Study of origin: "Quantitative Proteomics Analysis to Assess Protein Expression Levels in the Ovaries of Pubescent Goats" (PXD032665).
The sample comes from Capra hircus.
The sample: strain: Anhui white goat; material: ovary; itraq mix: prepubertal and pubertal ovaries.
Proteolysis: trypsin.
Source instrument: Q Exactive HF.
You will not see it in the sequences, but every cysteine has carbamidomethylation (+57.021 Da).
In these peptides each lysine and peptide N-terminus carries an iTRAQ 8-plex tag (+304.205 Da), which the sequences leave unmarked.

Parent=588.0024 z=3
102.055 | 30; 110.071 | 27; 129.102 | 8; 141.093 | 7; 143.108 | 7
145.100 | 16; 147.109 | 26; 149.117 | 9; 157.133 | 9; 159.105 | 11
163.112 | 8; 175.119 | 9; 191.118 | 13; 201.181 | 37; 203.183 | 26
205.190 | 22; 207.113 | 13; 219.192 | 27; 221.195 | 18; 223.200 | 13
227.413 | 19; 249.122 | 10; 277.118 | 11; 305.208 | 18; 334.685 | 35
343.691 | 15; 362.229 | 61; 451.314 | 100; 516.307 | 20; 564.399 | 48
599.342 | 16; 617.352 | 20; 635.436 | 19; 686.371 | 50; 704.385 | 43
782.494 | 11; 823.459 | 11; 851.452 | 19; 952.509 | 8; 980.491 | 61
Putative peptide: GPGTSFEFALK
Confidence: 99%
Close rivals: none close
Modified residues: only the fixed ones
Chemical formula: C68[13C]14H128N18[15N]2O22
Theoretical neutral mass: 1760.9922 Da
Precursor mass error: -3.9 ppm
Bond coverage: 9 of 10
Precursor neutral mass: 1760.985 Da
What each peak is: 451.314 y1, 564.399 y2, 635.436 y3, 782.494 y4, 362.229 b1, 516.307 b3, 617.352 b4, 704.385 b5, 851.452 b6, 980.491 b7, 599.342 b4-H2O, 686.371 b5-H2O, 823.459 a6, 249.122 internal FE-CO, 277.118 internal FE, 102.055 imm E, 305.208 intact tag